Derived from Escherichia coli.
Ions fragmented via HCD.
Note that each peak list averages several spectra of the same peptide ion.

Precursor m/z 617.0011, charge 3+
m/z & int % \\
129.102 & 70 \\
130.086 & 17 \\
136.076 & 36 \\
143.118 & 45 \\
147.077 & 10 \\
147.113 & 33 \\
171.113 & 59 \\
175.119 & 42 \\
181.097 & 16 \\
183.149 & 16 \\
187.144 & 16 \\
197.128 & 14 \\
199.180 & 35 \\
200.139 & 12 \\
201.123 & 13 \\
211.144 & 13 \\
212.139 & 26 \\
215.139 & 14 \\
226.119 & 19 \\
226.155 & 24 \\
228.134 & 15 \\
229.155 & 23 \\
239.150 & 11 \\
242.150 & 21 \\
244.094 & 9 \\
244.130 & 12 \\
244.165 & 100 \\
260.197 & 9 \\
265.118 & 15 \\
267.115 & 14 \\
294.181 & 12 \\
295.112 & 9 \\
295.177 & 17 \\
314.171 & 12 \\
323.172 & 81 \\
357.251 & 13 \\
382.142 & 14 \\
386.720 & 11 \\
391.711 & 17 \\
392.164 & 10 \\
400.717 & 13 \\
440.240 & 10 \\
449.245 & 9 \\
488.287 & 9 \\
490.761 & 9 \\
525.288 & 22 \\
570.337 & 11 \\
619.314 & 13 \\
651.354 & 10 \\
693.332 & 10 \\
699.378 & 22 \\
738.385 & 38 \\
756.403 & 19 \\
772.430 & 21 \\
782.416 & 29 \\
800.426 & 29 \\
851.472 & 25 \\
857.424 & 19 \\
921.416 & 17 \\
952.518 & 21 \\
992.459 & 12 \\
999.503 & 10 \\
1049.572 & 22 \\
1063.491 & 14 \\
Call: VRKGEETPTLSYMLPK, almost certain, 99%
Mods: none; Formula: C82H137N21O25S; Calculated monoisotopic mass: 1847.9815 Da; Explained intensity: 47%; Bond coverage: 11 of 15; Protein match: Ribonuclease E (rne, P21513); Location: 489-504; Taxon: Escherichia coli
Assigned peaks: 244.165 [y2], 129.102 [y1-H2O], 738.385 [y6], 136.076 [immonium Y], 147.113 [y1], 782.416 [b7-H2O], 800.426 [b7], 851.472 [y7], 226.155 [y2-H2O], 699.378 [b6], 1049.572 [y9], 525.288 [y9^2+], 772.430 [a7], 952.518 [y8], 391.711 [b7-H2O^2+], 130.086 [y1-NH3], 382.142 [internal SYM], 400.717 [b7^2+], 357.251 [y3], 239.150 [b2-NH3], 570.337 [b5], 651.354 [y5], 693.332 [internal PTLSYM], 440.240 [b8-H2O^2+], 488.287 [y4], 490.761 [b9-H2O^2+], 449.245 [b8^2+]